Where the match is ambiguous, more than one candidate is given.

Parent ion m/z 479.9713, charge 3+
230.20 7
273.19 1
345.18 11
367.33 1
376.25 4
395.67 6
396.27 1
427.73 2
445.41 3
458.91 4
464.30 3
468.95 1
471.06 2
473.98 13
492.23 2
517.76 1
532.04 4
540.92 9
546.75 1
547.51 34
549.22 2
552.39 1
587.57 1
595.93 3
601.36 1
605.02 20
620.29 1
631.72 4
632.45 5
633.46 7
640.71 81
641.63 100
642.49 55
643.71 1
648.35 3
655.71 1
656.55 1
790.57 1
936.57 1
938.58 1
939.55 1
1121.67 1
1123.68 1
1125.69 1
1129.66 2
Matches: {"[TMT6plex]-DFGVGK[TMT6plex]K[TMT6plex]": "high"}
Elemental formula: C58[13C]12H115N12[15N]3O16
Matched intensity: 17%
Cleavages seen: 4 of 6
From protein: Cytochrome P450 2D26 (Cyp2d26, P10634)
Residues: 144-150
Precursor neutral mass: 1436.892 Da
Residues whose order the peaks leave open: F2-G3, G5-K6
Explained peaks:
230.20 7 unassigned
273.19 1 unassigned
345.18 11 b1
367.33 1 unassigned
376.25 4 y1
395.67 6 y3++
396.27 1 unassigned
427.73 2 unassigned
445.41 3 y4++
458.91 4 unassigned
464.30 3 a2
468.95 1 unassigned
471.06 2 unassigned
473.98 13 unassigned
492.23 2 unassigned
517.76 1 unassigned
532.04 4 b6++
540.92 9 unassigned
546.75 1 unassigned
547.51 34 y6++
549.22 2 b3
552.39 1 unassigned
587.57 1 unassigned
595.93 3 unassigned
601.36 1 unassigned
605.02 20 unassigned
620.29 1 unassigned
631.72 4 unassigned
632.45 5 unassigned
633.46 7 unassigned
640.71 81 unassigned
641.63 100 unassigned
642.49 55 unassigned
643.71 1 unassigned
648.35 3 b4
655.71 1 unassigned
656.55 1 unassigned
790.57 1 unassigned
936.57 1 unassigned
938.58 1 unassigned
939.55 1 unassigned
1121.67 1 unassigned
1123.68 1 unassigned
1125.69 1 unassigned
1129.66 2 unassigned

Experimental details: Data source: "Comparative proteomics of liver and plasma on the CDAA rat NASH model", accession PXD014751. Organism: Rattus norvegicus. The sample: strain: Han Wistar (RjHan:WI); time: 12 weeks on diet; diet: CDAA and CSAA animals mixed in one TMT plex. The digesting enzyme was trypsin. Tandem mass spectra were obtained on Orbitrap Fusion Lumos by means of CID fragmentation. MS2 resolution: low (0.5 m/z tolerance).